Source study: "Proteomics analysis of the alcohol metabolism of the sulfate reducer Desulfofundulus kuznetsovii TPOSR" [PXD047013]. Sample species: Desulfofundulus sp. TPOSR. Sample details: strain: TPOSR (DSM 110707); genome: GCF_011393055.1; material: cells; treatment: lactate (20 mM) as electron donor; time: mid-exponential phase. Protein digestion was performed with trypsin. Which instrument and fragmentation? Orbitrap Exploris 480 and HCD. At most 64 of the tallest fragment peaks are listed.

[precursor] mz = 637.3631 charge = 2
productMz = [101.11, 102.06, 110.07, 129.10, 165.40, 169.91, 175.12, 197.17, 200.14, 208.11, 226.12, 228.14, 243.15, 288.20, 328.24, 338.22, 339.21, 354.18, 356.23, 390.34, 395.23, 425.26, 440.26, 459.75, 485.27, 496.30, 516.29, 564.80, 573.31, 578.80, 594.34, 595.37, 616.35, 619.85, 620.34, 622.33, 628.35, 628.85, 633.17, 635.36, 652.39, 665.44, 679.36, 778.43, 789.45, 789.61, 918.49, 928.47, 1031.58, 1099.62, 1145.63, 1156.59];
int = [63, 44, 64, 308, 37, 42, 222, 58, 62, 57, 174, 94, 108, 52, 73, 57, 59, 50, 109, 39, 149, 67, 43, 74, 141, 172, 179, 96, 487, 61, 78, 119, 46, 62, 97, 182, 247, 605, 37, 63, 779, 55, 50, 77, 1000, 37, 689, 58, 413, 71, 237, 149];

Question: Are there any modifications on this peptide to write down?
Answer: No, there is none to report.

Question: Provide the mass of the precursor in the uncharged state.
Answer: With 1.00728 as the proton mass, (m/z − 1.00728) × 2 = 1272.712 Da.

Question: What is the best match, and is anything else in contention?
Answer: KNIEHGVAHIR
Certainty: firm
Close rivals: none

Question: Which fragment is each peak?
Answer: 101.11 is a(1), 110.07 is H immonium, 175.12 is y(1), 200.14 is internal NI-CO, 226.12 is b(2)-NH3, 228.14 is internal NI, 243.15 is b(2), 288.20 is y(2), 328.24 is a(3), 338.22 is b(3)-H2O, 339.21 is b(3)-NH3, 356.23 is b(3), 395.23 is y(7)++, 425.26 is y(3), 459.75 is y(8)++, 485.27 is b(4), 496.30 is y(4), 516.29 is y(9)++, 564.80 is y(10)-NH3++, 573.31 is y(10)++, 594.34 is a(5), 595.37 is y(5), 622.33 is b(5), 628.35 is precursor-H2O++, 628.85 is precursor-NH3++, 635.36 is y(6)-NH3, 652.39 is y(6), 679.36 is b(6), 778.43 is b(7), 789.45 is y(7), 918.49 is y(8), 1031.58 is y(9), 1145.63 is y(10)

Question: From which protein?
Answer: Small ribosomal subunit protein uS11 (rpsK, A0A1M6GA75, Desulfofundulus thermosubterraneus), residues 14 to 24.

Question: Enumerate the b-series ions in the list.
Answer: b2, b3, b4, b5, b6 and b7.

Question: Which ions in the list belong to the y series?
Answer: y1, y2, y3, y4, y5, y6, y7, y8, y9 and y10.